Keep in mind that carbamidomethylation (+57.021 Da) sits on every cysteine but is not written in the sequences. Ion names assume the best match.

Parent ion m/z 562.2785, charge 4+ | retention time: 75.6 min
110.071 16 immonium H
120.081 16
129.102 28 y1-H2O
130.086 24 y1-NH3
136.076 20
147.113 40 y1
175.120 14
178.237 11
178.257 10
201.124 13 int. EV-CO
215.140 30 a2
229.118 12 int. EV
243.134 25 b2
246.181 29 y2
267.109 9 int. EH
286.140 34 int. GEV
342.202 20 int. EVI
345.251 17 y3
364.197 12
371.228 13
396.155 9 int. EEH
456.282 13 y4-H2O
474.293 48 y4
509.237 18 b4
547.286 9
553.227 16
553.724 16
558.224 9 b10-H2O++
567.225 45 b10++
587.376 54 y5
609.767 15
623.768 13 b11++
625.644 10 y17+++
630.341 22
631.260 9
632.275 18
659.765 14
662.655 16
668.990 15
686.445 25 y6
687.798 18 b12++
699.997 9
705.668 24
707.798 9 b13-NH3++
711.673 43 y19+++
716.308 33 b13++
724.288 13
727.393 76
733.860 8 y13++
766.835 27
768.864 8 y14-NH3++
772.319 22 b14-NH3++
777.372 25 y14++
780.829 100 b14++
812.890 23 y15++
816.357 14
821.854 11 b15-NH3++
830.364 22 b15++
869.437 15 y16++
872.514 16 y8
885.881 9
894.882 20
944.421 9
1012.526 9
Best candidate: LEEHLASGEEIQGEVIEVVK with a calcium ion in place of two protons (+37.947 Da) (unlocalised)
Assignment confidence: very likely, 90%
Alternatives: none close
Precursor neutral mass: 2245.085 Da

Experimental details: Sample: Moorella thermoacetica ATCC 39073. Conditions of this sample: strain: ATCC 39073. Proteins were cut into peptides with trypsin. The measurements used Orbitrap Fusion Lumos as the mass spectrometer and HCD for fragmentation.